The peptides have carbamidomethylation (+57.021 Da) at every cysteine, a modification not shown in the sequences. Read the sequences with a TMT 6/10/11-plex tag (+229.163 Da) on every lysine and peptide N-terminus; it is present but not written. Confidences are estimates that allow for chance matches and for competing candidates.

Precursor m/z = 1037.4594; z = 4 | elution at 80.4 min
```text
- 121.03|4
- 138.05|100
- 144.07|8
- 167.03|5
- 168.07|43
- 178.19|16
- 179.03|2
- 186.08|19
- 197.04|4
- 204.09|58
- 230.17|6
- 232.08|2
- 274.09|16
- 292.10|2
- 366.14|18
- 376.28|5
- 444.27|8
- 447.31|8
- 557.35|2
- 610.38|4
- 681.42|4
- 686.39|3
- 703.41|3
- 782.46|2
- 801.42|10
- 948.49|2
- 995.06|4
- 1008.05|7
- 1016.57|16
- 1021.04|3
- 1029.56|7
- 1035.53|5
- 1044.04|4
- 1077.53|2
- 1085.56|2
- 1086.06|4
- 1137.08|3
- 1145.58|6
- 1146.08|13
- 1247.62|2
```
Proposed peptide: VDLEDFENNTAYAK carrying about 2060 Da of N-glycan of unsettled composition
Est. probability: 0.90
Other contenders: none
Neutral mass: 4145.808 Da
Peaks accounted for: ox HexNAc fragment = 138.05, ox HexNAc = 204.09, ox HexNAc-2H2O = 168.07, ox HexNAc-H2O = 186.08, ox HexHexNAc = 366.14, ox NeuAc-H2O = 274.09, Y1 2+ 13C = 1146.08, b5 = 801.42, ox HexNAc fragment = 144.07, b2 = 444.27, y2 = 447.31, whole tag = 230.17, Y1 2+ = 1145.58, y1 = 376.28, Y0 2+ = 1044.04, y3 = 610.38, y4 = 681.42, b4 = 686.39, y5 = 782.46, b6 = 948.49, b7 = 1077.53, ox NeuAc = 292.10, b3 = 557.35

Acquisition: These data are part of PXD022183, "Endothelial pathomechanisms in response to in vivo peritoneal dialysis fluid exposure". The sample is from Homo sapiens. The digesting enzyme was trypsin. The spectra come from Q Exactive, and fragmentation was by HCD.